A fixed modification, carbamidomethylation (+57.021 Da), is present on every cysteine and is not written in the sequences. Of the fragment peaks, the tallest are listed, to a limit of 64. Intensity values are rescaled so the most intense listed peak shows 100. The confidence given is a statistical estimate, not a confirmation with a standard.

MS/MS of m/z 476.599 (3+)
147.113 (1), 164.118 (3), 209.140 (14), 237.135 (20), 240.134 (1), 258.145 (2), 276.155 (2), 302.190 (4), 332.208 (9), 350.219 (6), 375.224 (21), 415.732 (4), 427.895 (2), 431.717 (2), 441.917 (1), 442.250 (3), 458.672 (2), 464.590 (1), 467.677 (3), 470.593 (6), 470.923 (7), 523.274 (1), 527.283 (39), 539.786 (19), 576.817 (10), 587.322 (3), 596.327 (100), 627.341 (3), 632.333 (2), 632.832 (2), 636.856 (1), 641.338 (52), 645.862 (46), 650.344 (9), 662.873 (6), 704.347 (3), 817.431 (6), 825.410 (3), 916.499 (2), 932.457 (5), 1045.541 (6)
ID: HVIPRPHTDVEK (prob. 99%)
Modified residues: none; Elemental formula: C63H102N20O18; Calculated mass: 1426.7681 Da; Matched intensity: 86%; Residues whose order the peaks leave open: P4-R5, P6-D9
Fragment ions:
- y1, 147.113
- a2, 209.140
- b2, 237.135
- y2-H2O, 258.145
- y2, 276.155
- b5^2, 302.190
- b3-H2O, 332.208
- b3, 350.219
- y3, 375.224
- parent-H2O^3, 470.593
- parent-NH3^3, 470.923
- b9^2, 527.283
- y9^2, 539.786
- b10^2, 576.817
- y10-H2O^2, 587.322
- y10^2, 596.327
- b11-H2O^2, 632.333
- b11-H2O^2 isotope, 632.832
- y11-H2O^2, 636.856
- b11^2, 641.338
- y11^2, 645.862
- int(PRPHTD), 704.347
- y7, 825.410

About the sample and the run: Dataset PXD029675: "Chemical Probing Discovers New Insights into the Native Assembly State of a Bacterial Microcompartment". The biological source of the sample is Salmonella enterica subsp. enterica serovar Typhimurium str. LT2. Chemical probes were used to study the native assembly state of a bacterial microcompartment from Salmonella typhimurium LT2. Purified microcompartments were cross-linked with DSSO and analysed by cross-linking mass spectrometry to map protein-protein interactions among shell and cargo proteins. The runs are search results of one cross-linked sample acquired with different fragmentation strategies. Conditions of this sample: strain: LT2; treatment: DSSO cross-linker. Proteolytic enzyme: trypsin. Spectra were acquired by CID fragmentation; the instrument was Orbitrap Fusion Lumos.